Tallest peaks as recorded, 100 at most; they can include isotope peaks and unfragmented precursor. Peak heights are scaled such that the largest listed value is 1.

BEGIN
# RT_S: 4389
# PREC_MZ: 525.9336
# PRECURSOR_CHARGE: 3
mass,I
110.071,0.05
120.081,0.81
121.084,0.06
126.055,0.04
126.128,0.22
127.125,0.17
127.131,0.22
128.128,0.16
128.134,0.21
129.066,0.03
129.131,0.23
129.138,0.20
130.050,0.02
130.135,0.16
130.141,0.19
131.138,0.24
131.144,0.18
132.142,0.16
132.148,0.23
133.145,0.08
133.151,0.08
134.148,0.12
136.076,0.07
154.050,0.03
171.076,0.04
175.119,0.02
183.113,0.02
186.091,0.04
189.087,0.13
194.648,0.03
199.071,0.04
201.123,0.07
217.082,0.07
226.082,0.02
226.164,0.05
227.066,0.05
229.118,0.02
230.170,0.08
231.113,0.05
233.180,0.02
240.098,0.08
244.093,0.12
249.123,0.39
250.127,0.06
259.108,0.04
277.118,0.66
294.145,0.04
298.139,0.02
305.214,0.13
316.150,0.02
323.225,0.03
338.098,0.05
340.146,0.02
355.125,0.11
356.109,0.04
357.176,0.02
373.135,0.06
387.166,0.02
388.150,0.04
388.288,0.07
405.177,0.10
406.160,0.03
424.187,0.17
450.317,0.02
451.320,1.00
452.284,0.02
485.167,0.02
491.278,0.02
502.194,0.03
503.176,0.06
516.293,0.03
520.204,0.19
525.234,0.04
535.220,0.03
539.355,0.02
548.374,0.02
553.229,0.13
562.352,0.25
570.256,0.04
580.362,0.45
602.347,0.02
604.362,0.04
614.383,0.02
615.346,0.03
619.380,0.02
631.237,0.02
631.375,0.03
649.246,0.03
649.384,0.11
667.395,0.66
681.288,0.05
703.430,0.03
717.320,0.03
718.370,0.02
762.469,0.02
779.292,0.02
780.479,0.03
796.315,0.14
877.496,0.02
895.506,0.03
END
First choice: FEFEQDLSEK[+304.2071]
Confidence: 99%
Mods: a TMTpro tag on K10
Formula: C65[13C]7H107N13[15N]2O24
Theoretical neutral mass: 1574.7789 Da
Share of listed intensity explained: 86%
Backbone bonds with an ion: 8 of 9
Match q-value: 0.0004
Species: Rattus norvegicus
Precursor neutral mass: 1574.779 Da
Order taken from the database: F1-E2
What each peak is: imm F (120.081) | imm F M+1 (121.084) | reporter (126.128) | reporter (127.125) | reporter (127.131) | reporter (128.128) | reporter (128.134) | reporter (129.131) | reporter (129.138) | reporter (130.135) | reporter (130.141) | reporter (131.138) | reporter (131.144) | reporter (132.142) | reporter (132.148) | reporter (133.145) | reporter (133.151) | reporter (134.148) | LS-18 internal (183.113) | SE-28 internal (189.087) | SE-18 internal (199.071) | LS internal (201.123) | SE internal (217.082) | y1^2+ (226.164) | DL internal (229.118) | QD internal (244.093) | a2 (249.123) | a2 M+1 (250.127) | b2-18 (259.108) | b2 (277.118) | DLS-18 internal (298.139) | cleaved tag (305.214) | DLS internal (316.150) | EQD-18 internal (355.125) | QDL internal (357.176) | EQD internal (373.135) | FEQ-18 internal (387.166) | EFE-18 internal (388.150) | FEQ internal (405.177) | EFE internal (406.160) | b3 (424.187) | y1 (451.320) | FEQD internal (520.204) | a4 (525.234) | b4-18 (535.220) | b4 (553.229) | y2-18 (562.352) | y2 (580.362) | y3-18 (649.384) | y3 (667.395) | b5 (681.288) | y4-18 (762.469) | b6-17 (779.292) | y4 (780.479) | b6 (796.315) | y5-18 (877.496) | y5 (895.506)

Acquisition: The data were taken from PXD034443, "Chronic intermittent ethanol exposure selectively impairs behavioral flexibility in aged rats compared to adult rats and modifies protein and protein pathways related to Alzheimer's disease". This one is from Rattus norvegicus. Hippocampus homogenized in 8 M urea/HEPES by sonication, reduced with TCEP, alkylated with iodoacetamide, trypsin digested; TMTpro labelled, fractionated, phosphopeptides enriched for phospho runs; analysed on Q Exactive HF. Digestion enzyme: trypsin. Measured on Q Exactive HF.